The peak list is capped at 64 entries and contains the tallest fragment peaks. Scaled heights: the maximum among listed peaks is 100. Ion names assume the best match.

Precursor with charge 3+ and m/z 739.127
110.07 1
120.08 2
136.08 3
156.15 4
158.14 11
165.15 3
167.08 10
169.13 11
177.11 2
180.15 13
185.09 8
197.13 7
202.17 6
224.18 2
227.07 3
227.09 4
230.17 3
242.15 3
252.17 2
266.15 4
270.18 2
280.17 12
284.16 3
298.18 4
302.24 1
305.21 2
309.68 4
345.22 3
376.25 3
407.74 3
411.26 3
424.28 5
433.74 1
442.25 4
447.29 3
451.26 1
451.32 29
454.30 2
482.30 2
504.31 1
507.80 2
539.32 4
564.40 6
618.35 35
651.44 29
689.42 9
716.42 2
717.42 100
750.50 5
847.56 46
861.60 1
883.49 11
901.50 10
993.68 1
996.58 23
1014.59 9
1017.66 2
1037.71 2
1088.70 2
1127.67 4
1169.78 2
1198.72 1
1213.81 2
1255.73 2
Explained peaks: 451.32 is y1, 564.40 is y2, 651.44 is y3, 750.50 is y4, 847.56 is y5, 424.28 is y5 2+, 1017.66 is y7, 1088.70 is y8, 376.25 is b1, 447.29 is b2, 504.31 is b3, 618.35 is b4, 717.42 is b5, 901.50 is b7, 1014.59 is b8, 1127.67 is b9, 1198.72 is b10, 1255.73 is b11, 883.49 is b7-H2O, 996.58 is b8-H2O, 689.42 is a5, 167.08 is int. PS-H2O, 169.13 is int. VP-CO, 185.09 is int. PS, 197.13 is int. VP, 242.15 is int. LAG, 266.15 is int. VPS-H2O, 280.17 is int. PSL-H2O, 284.16 is int. VPS, 298.18 is int. PSL, 411.26 is int. PSLL, 482.30 is int. PSLLA, 539.32 is int. PSLLAG, 305.21 is whole tag
Candidate: [TMTpro]-AAGNVPSLLAGLPVSIK[TMTpro]
P(correct): 99%
PTMs: a TMTpro tag on the N-terminus and a TMTpro tag on K17
Formula: C89[13C]14H177N21[15N]4O27
Calculated monoisotopic mass: 2214.3597 Da

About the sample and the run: The enzyme used for digestion was trypsin. Note that the instrument was Orbitrap Exploris 480. Note that fragments of known charge are reported as if singly charged.